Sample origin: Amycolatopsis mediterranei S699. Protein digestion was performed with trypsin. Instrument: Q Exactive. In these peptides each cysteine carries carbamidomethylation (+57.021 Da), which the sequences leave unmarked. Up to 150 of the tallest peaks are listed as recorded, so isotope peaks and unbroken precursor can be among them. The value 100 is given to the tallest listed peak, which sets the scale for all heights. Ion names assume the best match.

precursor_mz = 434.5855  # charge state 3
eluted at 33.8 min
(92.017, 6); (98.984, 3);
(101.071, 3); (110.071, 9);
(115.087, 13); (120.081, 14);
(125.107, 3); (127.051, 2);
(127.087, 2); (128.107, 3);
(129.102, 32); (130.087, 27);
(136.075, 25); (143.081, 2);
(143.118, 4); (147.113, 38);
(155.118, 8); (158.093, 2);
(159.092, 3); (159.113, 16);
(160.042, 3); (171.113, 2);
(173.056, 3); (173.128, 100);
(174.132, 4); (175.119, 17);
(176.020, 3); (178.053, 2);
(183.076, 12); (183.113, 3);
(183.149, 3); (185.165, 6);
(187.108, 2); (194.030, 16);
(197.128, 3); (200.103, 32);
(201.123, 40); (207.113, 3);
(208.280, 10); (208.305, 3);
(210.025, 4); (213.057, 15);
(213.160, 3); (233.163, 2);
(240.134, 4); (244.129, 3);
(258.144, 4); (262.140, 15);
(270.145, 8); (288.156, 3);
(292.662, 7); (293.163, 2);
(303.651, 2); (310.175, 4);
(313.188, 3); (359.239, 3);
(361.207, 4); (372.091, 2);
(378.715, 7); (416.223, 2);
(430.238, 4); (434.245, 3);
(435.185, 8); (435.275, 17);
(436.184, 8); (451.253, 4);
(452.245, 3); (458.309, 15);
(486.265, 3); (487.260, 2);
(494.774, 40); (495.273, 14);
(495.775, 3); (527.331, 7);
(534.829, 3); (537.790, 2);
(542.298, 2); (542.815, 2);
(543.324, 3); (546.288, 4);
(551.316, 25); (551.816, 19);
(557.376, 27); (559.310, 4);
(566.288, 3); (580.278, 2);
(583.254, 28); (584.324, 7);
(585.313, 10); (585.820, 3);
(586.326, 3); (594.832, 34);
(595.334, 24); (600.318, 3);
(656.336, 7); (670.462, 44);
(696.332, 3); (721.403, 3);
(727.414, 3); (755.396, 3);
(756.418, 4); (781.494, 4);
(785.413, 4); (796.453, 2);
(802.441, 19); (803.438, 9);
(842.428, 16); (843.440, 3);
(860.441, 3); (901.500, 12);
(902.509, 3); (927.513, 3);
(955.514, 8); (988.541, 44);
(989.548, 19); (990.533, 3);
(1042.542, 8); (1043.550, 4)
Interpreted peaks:
147.11  y1
262.14  y2
361.21  y3
559.31  y5
802.44  y7
901.50  y8
451.25  y8²⁺
988.54  y9
494.77  y9²⁺
551.32  y10²⁺
594.83  y11²⁺
201.12  b2
129.10  y1-H2O
130.09  y1-NH3
244.13  y2-H2O
785.41  y7-NH3
486.27  y9-NH3²⁺
183.11  b2-H2O
173.13  a2
159.11  internal SV-CO
187.11  internal SV
270.15  internal SLS-H2O
288.16  internal SLS
430.24  internal SVSR
174.13  a2 M+1
495.27  y9²⁺ M+1
495.78  y9²⁺ M+2
551.82  y10²⁺ M+1
595.33  y11²⁺ M+1
803.44  y7 M+1
902.51  y8 M+1
989.55  y9 M+1
Sequence: LSLSVSRPTVDK (confidence 99%)
Molecular formula: C56H100N16O19
Monoisotopic mass: 1300.7351 Da
Error: -0.3 ppm
Matched intensity: 50%
Backbone bonds with an ion: 9 of 11
Protein's organism: Amycolatopsis mediterranei
Stretches of unproven order: S6-R7, P8-T9